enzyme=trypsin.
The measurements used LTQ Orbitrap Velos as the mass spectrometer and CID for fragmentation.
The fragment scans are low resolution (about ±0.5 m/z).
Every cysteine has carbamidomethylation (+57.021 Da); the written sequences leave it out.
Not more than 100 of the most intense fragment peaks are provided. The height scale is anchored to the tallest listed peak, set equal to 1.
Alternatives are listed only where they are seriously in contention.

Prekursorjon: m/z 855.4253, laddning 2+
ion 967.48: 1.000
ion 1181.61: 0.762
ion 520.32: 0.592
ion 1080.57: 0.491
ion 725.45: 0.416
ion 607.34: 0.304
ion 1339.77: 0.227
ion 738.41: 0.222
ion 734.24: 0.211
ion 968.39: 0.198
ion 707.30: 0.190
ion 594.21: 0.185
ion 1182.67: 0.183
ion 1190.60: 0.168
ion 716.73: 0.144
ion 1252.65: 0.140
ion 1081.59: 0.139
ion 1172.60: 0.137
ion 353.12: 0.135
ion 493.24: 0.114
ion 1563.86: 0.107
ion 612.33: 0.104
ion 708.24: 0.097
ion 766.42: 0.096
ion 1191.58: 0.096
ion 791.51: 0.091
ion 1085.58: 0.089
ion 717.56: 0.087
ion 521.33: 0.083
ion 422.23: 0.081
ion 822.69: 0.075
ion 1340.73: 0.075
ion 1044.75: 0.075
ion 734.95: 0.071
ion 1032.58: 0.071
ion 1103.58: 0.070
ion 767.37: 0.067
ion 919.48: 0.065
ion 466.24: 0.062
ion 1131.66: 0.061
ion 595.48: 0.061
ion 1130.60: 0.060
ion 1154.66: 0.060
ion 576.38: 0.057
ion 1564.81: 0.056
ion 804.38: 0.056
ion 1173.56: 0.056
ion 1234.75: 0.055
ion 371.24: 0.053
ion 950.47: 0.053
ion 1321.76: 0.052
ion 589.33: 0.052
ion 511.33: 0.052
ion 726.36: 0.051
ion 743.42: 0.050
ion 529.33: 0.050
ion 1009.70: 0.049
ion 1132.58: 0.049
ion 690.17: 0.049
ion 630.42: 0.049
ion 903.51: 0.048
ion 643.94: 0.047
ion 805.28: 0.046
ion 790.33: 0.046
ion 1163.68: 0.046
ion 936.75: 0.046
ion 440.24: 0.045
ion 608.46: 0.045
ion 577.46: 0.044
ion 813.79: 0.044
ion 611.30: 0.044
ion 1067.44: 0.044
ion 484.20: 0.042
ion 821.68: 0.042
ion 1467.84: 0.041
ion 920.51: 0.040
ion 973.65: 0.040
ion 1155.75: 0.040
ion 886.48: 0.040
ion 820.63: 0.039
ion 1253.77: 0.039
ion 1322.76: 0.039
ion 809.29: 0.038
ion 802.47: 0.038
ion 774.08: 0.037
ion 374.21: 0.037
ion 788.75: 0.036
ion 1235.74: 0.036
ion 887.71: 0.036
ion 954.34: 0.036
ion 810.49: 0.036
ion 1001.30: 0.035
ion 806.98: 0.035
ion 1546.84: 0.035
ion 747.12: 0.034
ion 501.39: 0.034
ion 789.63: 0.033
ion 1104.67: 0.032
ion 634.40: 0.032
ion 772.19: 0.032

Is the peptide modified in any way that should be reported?
None to report.

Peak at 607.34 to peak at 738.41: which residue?
The gap equals 131.07 and corresponds to methionine (M), which has a residue mass of 131.04.

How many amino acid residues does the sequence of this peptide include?
Length: 15 residues.

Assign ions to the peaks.
520.32,y(4)
607.34,y(5) +S
738.41,y(6) +M
967.48,y(8) +ND
1080.57,y(9) +I
1181.61,y(10) +T
1252.65,y(11) +A
1339.77,y(12) +S
734.24,y(13)++ +Q
371.24,b(3) +ELQ
529.33,b(5) +SA
630.42,b(6) +T
743.42,b(7) +I
1103.58,b(10) +NDM
1190.60,b(11) +S
1563.86,b(14) +PYI
589.33,y(5)-H2O
950.47,y(8)-NH3
1163.68,y(10)-H2O
1321.76,y(12)-H2O
353.12,b(3)-H2O
440.24,b(4)-H2O
511.33,b(5)-H2O
612.33,b(6)-H2O
725.45,b(7)-H2O
1085.58,b(10)-H2O
1172.60,b(11)-H2O
501.39,a(5)
521.33,y(4) isotope
608.46,y(5) isotope
968.39,y(8) isotope
1081.59,y(9) isotope
1104.67,b(10) isotope
1182.67,y(10) isotope
1191.58,b(11) isotope
1253.77,y(11) isotope
1322.76,y(12)-H2O isotope
1340.73,y(12) isotope
1564.81,b(14) isotope

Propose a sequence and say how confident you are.
1) ELQSATINDMSPYIK, 0.99